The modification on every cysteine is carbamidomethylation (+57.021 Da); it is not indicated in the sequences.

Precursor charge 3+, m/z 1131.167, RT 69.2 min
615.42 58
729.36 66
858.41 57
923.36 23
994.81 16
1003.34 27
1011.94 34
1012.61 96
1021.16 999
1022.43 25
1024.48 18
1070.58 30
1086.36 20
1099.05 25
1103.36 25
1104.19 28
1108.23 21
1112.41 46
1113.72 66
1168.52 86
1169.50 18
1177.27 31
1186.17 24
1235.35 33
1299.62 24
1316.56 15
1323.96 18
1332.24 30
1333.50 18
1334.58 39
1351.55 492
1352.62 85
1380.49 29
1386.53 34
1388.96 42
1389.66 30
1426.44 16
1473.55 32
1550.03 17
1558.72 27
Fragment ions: 615.42 is y5; 729.36 is y6 +N; 858.41 is y7 +E; 1168.52 is y9 +FY; 1299.62 is y10 +M; 1386.53 is y11 +S; 1473.55 is y12 +S; 1021.16 is y17^2; 1070.58 is y18^2 +V; 1099.05 is y19^2 +G; 923.36 is b9; 1024.48 is b10 +T; 1351.55 is b14; 1112.41 is b22^2; 1186.17 is b23^2 +F; 1332.24 is b25^2 +YE; 1388.96 is b26^2 +N; 1558.72 is b29^2 +PEI; 1011.94 is y17-18^2; 1012.61 is y17-17^2; 1334.58 is b14-17; 1169.50 is y9 isotope; 1352.62 is b14 isotope
Likeliest peptide: KGGNSDSNYTNGGVPNQNNSSMFYENPEITR (99%)
PTMs: none
Molecular formula: C140H211N43O54S
Theoretical neutral mass: 3390.4807 Da
Species: Saccharomyces cerevisiae
Measured neutral mass: 3390.479 Da
Residues whose order the peaks leave open: K1-Y9, N11-G12, P15-N19, P27-I29, T30-R31

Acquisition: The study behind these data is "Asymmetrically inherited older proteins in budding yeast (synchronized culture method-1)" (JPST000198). The sample comes from Saccharomyces cerevisiae. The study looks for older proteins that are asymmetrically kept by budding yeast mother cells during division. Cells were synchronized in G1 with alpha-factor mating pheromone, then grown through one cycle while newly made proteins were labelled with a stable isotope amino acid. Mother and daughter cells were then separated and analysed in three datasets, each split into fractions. Conditions of this sample: material: daughter cells; treatment: alpha-factor synchronization; time: one cell cycle after G1 release; fraction: fraction 5. Protein digestion was performed with trypsin. The instrument used was LTQ Orbitrap. Fragment tolerance: 0.5 m/z.